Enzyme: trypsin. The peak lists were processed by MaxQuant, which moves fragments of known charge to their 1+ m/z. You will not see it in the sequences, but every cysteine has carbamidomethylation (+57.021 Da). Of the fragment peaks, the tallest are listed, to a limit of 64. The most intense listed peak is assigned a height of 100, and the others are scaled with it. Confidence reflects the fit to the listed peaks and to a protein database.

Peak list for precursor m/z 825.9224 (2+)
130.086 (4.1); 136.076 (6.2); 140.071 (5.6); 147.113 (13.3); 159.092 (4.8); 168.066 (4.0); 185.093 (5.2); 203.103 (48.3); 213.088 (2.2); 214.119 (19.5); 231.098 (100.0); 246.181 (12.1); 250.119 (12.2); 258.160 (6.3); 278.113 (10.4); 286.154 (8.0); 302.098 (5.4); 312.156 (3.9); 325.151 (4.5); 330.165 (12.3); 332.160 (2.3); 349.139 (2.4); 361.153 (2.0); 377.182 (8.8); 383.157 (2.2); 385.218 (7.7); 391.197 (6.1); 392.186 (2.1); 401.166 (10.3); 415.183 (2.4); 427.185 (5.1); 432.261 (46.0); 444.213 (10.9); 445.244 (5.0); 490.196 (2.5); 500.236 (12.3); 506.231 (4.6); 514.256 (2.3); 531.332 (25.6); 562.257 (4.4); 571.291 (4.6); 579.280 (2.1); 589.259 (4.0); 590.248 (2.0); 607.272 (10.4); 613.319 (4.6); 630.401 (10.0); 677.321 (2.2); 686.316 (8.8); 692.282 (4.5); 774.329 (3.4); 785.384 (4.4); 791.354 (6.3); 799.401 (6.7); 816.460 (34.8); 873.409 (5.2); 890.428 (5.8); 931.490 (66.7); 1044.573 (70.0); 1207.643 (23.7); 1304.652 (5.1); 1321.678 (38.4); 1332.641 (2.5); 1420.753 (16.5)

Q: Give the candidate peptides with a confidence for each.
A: TEVNYLDGEVVWVK, 99%

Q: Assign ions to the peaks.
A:
  147.113 y1 +K
  246.181 y2 +V
  432.261 y3 +W
  531.332 y4 +V
  630.401 y5 +V
  816.460 y7 +GE
  931.490 y8 +D
  1044.573 y9 +L
  1207.643 y10 +Y
  1321.678 y11 +N
  1420.753 y12 +V
  231.098 b2 +TE
  330.165 b3 +V
  444.213 b4 +N
  607.272 b5 +Y
  130.086 y1-NH3
  1304.652 y11-NH3
  213.088 b2-H2O
  312.156 b3-H2O
  427.185 b4-NH3
  589.259 b5-H2O
  590.248 b5-NH3
  203.103 a2
  579.280 a5
  214.119 int. VN
  250.119 int. NY-CO
  258.160 int. VW-CO
  278.113 int. NY
  286.154 int. VW
  302.098 int. DGE
  377.182 int. VNY
  391.197 int. NYL
  401.166 int. DGEV
  415.183 int. LDGE
  136.076 immonium Y
  159.092 immonium W